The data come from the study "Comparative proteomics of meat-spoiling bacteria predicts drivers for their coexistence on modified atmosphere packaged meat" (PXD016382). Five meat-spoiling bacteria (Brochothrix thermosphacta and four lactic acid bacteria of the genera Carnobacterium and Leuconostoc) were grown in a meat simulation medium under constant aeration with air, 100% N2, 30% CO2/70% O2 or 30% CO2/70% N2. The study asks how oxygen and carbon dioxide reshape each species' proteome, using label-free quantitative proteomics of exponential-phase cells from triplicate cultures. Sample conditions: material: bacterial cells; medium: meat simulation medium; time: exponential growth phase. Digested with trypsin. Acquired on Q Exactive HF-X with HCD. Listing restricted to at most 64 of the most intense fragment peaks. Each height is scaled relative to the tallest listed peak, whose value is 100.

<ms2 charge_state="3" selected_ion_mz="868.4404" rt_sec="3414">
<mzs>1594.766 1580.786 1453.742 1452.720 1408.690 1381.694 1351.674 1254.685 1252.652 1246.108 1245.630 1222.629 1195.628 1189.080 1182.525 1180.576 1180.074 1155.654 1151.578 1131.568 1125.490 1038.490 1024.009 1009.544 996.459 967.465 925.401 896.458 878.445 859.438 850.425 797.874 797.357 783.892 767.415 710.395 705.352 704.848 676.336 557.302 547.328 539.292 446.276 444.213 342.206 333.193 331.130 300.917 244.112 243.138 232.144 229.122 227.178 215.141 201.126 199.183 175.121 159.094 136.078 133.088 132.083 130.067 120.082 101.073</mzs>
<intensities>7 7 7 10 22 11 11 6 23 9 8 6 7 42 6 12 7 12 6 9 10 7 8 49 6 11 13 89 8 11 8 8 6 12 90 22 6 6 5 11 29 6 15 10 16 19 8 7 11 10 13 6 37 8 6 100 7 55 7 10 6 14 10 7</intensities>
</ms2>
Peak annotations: 101.073 [immonium Q], 136.078 [immonium Y], 159.094 [immonium W], 175.121 [y1], 199.183 [a2], 201.126 [int LS], 215.141 [int TL], 227.178 [b2], 229.122 [int ID], 232.144 [y2], 243.138 [int LE], 244.112 [int GW], 331.130 [int DSQ], 333.193 [y3], 342.206 [b3], 444.213 [int IDSQ], 446.276 [y4], 539.292 [b5-H2O], 547.328 [y5], 557.302 [b5], 676.336 [b12++], 704.848 [b13++], 705.352 [b13++ isotope], 710.395 [y6], 767.415 [y7], 850.425 [y15-H2O++], 859.438 [y15++], 878.445 [y8-H2O], 896.458 [y8], 967.465 [y17++], 1009.544 [y9], 1024.009 [y18++], 1131.568 [y20++], 1151.578 [b10], 1180.074 [y21-H2O++], 1180.576 [y21-H2O++ isotope], 1189.080 [y21++], 1195.628 [y10], 1222.629 [b11], 1252.652 [y11], 1351.674 [b12], 1381.694 [y12], 1408.690 [b13], 1452.720 [y13], 1580.786 [y14], 1594.766 [b14]
Best hit: IIDSQLSEHQAEGWLEGYTLTGR (prob. 0.99)
Modifications: none | Elemental formula: C114H175N31O39 | Theoretical neutral mass: 2602.2663 Da | Precursor mass error: +12.7 ppm | Matched intensity: 85% | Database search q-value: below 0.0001 | Observed mass: 2602.299 Da | Residues whose order the peaks leave open: S4-Q5, S7-E8